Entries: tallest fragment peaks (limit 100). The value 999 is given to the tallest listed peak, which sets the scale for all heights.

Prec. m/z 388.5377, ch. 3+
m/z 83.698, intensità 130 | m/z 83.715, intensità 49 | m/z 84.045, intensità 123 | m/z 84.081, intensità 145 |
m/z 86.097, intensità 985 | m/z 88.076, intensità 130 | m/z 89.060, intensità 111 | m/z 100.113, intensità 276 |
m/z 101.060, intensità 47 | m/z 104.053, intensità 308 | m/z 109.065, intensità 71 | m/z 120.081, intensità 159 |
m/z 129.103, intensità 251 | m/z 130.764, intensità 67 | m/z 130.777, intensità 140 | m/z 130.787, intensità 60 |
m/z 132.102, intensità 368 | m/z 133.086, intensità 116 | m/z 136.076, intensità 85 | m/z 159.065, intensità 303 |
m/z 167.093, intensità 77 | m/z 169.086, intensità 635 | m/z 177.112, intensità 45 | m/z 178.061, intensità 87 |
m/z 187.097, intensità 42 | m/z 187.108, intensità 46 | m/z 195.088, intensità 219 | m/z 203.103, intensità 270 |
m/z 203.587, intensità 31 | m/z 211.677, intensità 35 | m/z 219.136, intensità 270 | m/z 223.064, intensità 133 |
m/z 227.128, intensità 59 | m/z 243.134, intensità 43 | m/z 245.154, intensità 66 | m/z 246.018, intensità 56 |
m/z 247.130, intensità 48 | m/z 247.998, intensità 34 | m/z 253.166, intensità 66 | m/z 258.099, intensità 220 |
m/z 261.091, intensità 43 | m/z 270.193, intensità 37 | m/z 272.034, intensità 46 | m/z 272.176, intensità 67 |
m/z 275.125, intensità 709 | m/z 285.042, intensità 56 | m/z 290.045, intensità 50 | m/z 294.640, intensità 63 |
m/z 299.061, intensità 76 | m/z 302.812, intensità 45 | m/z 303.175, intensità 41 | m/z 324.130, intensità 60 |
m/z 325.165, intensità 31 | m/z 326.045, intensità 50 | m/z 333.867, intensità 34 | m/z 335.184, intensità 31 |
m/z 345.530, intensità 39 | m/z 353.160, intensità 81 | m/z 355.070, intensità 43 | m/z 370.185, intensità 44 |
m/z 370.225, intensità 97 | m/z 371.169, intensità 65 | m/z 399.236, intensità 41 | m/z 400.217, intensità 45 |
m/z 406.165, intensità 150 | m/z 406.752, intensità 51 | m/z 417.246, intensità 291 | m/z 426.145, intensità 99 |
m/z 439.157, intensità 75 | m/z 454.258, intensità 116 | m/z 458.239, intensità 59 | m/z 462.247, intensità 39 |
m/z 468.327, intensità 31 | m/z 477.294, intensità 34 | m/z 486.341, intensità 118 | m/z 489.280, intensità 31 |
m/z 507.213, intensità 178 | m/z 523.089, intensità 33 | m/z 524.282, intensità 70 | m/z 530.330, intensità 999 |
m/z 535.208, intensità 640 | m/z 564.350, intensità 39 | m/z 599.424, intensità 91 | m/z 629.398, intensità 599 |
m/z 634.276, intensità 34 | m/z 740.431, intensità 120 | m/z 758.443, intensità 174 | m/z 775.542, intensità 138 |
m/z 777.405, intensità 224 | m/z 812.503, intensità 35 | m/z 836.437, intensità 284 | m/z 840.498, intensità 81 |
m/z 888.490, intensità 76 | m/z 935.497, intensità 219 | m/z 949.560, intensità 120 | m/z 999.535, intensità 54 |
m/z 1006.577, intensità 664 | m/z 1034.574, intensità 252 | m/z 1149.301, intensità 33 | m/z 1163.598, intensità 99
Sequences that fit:
#1 HHMEVLREL [0.99]
Modified residues: none
Formula: C50H82N16O14S
Calculated mass: 1162.5917 Da
Share of listed intensity explained: 41%
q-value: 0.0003
Order taken from the database: R7-E8
Marked peaks: y1 at 132.10, y3 at 417.25, y4 at 530.33, y5 at 629.40, y6 at 758.44, b2 at 275.13, b3 at 406.17, b3 2+ at 203.59, b4 at 535.21, b5 at 634.28, y2-H2O at 243.13, y3-H2O at 399.24, y3-NH3 at 400.22, y6-H2O at 740.43, a2 at 247.13, a4 at 507.21, precursor at 1163.60, immonium E-H2O at 84.05, immonium L/I at 86.10, immonium M at 104.05
Probable second peptide in the scan: GHEDKIRVVL, charge 3, m/z 389.23; its peaks: b2 at 195.09, b3 at 324.13, b4 at 439.16, y4 at 486.34, y5 at 599.42, b7 at 836.44, b9 at 1034.57

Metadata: The biological material was derived from Homo sapiens. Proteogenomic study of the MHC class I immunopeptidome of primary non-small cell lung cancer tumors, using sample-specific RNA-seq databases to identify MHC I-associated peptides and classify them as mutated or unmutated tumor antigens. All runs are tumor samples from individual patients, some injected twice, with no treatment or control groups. The sample: material: lung tumor tissue; clinical group: non-small cell lung carcinoma; extract: MHC class I immunoprecipitation (W6/32), eluted peptides. The spectra come from peptides that were not subjected to protease digestion. MS used: orbitrap.